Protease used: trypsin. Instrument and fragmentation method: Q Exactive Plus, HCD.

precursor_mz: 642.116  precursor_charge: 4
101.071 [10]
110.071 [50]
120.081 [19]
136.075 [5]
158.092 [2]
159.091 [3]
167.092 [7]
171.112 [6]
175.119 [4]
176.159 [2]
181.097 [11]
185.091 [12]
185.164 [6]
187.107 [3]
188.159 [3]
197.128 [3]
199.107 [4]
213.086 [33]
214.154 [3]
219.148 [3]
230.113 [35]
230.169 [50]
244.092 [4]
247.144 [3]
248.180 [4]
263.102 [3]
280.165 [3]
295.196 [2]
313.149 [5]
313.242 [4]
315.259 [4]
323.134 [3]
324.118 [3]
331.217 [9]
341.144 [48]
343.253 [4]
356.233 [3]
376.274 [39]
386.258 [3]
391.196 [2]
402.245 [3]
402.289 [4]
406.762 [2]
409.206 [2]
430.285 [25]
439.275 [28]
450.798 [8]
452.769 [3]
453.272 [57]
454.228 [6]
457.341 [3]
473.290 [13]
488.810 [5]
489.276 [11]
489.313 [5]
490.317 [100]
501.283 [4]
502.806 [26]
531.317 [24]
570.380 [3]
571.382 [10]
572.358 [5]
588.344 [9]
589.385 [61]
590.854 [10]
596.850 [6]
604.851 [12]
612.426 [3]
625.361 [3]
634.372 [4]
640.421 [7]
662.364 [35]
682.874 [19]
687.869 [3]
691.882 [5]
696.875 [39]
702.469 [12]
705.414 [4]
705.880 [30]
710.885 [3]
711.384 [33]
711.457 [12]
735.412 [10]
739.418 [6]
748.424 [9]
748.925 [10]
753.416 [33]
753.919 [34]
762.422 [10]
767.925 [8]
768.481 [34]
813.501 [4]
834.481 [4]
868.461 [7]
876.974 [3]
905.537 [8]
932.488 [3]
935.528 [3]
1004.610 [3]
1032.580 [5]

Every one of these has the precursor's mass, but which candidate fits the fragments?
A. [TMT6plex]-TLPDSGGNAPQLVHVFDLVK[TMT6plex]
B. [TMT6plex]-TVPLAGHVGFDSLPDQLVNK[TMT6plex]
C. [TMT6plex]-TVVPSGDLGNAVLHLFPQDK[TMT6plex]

Candidate B.

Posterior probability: 99%
Annotation: 490.317: y2, 589.385: y3, 453.272: b7++, 110.071: imm(H), 230.169: cleaved tag, 341.144: int. PDQ, 696.875: b12-H2O++, 376.274: y1, 662.364: b11++, 753.919: b13-H2O++ isotope, 768.481: b6, 753.416: b13-H2O++, 213.086: int. PD, 705.880: b12++, 502.806: b8++, 430.285: b2, 531.317: b9++, 120.081: imm(F), 604.851: b10++, 185.091: int. PD-CO, 711.457: b5, 702.469: y4, 101.071: imm(Q), 762.422: b13++, 331.217: b1, 905.537: b7, 868.461: b15++, 640.421: b4, 454.228: int. LPDQ, 572.358: y3-NH3, 402.289: a2, 244.092: int. DQ, 813.501: y5-NH3, 263.102: int. FD, 932.488: b16++, 197.128: int. VP, 612.426: a4, 1004.610: b8, 295.196: y3++